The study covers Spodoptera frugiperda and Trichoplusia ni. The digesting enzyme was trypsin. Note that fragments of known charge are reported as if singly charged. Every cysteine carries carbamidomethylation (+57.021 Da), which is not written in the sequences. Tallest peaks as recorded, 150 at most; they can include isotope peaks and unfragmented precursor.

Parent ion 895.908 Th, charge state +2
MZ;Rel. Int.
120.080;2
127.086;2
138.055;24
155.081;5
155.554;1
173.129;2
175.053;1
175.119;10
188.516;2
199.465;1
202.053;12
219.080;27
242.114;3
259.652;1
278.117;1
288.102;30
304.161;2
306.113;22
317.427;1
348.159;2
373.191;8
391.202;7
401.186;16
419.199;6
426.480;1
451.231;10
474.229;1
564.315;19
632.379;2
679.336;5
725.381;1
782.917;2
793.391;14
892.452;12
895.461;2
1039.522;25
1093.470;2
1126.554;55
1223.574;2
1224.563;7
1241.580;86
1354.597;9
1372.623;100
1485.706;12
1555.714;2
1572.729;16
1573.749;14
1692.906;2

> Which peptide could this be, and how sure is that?
  AM(ox)SIMN(deam)SFVNDIFER | 99%

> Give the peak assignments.
imm F 120.080; b2-CH4SO 155.081; y1 175.119; b2 219.080; b3-CH4SO 242.114; a3 278.117; b3-H2O 288.102; y2 304.161; b3 306.113; int. M(ox)SI 348.159; a4 391.202; b4-H2O 401.186; b4 419.199; y3 451.231; y4 564.315; y5 679.336; y6 793.391; y7 892.452; y8 1039.522; y9 1126.554; y10-H2O 1223.574; y10-NH3 1224.563; y10 1241.580; y11 1372.623; y12 1485.706; y13-NH3 1555.714; y13 1572.729

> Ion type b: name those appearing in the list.
b2, b3 and b4.